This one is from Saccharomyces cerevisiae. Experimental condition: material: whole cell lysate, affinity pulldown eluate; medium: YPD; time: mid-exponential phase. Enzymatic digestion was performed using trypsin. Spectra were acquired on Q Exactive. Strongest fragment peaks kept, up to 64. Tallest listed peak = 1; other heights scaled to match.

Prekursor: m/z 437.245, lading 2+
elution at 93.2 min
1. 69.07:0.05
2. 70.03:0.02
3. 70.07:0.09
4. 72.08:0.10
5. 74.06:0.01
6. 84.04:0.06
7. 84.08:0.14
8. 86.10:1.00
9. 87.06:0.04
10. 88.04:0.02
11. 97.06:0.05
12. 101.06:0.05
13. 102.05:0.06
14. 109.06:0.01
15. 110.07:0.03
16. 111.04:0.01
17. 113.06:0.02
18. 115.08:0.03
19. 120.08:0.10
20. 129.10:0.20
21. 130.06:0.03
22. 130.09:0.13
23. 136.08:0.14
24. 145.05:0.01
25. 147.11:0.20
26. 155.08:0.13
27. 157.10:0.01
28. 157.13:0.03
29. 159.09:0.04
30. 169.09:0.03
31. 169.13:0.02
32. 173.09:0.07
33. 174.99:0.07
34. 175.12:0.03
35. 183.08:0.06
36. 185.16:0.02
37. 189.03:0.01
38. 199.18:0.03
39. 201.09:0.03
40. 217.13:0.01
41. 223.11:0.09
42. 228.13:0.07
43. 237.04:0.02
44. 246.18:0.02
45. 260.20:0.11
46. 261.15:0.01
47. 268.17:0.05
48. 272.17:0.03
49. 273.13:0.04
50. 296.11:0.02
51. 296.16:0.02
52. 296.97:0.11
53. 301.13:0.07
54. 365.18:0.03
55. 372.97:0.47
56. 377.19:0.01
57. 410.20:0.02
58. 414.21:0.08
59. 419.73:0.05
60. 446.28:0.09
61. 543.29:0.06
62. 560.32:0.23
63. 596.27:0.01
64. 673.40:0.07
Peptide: EAINWLK
Reliability: high
Next best: n/a
Modifications: none
Formula: C41H64N10O11
Monoisotopic mass: 872.4756 Da
Measured neutral mass: 872.475 Da
Assigned peaks:
  86.10 immonium L/I
  560.32 y4
  129.10 y1-H2O
  147.11 y1
  84.08 immonium K-NH3
  130.09 y1-NH3
  260.20 y2
  446.28 y3
  414.21 internal INW
  228.13 internal IN
  673.40 y5
  173.09 a2
  301.13 internal NW
  84.04 immonium E-H2O
  543.29 y4-NH3
  183.08 b2-H2O
  102.05 a1
  87.06 immonium N
  159.09 immonium W
  273.13 internal NW-CO
  201.09 b2
  296.16 b3-H2O
  410.20 b4-H2O